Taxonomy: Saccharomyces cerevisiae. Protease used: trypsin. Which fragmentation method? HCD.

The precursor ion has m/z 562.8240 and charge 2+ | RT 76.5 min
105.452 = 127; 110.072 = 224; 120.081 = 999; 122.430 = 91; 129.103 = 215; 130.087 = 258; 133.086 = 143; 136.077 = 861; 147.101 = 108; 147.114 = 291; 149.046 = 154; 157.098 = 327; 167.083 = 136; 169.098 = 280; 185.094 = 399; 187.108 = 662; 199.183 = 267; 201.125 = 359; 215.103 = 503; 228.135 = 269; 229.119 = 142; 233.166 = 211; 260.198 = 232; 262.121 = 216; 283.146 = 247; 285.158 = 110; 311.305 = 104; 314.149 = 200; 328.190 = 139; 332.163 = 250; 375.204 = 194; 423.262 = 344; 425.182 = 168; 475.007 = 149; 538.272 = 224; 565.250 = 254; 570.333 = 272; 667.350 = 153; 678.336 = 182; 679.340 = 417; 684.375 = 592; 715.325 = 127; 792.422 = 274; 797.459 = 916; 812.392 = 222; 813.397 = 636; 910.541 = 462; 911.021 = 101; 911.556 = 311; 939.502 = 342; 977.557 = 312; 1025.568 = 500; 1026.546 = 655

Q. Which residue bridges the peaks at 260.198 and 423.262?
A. The interval measures 163.064 and matches tyrosine (Y), residue mass 163.063.

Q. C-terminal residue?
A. Lysine [K].

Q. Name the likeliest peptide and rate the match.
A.
* VDILNFYLK 99%

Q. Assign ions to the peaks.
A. 120.081 -> F immonium; 797.459 -> y6; 136.077 -> Y immonium; 187.108 -> a2; 684.375 -> y5; 215.103 -> b2; 1025.568 -> y8; 910.541 -> y7; 201.125 -> int. DI-CO; 423.262 -> y3; 147.114 -> y1; 570.333 -> y4; 228.135 -> int. LN; 130.087 -> y1-NH3; 260.198 -> y2; 538.272 -> int. LNFY; 262.121 -> int. NF; 129.103 -> y1-H2O; 375.204 -> int. LNF; 425.182 -> int. NFY; 667.350 -> y5-NH3; 229.119 -> int. DI; 328.190 -> b3

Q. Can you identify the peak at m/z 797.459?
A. Peak at m/z 797.459, assigned y6: the last 6 residues (LNFYLK), charge 1+.

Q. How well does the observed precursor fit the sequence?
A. A theoretical m/z of 562.8211 puts the error at +5.1 ppm.

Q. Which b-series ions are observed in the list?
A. b2 and b3.

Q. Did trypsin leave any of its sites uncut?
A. None.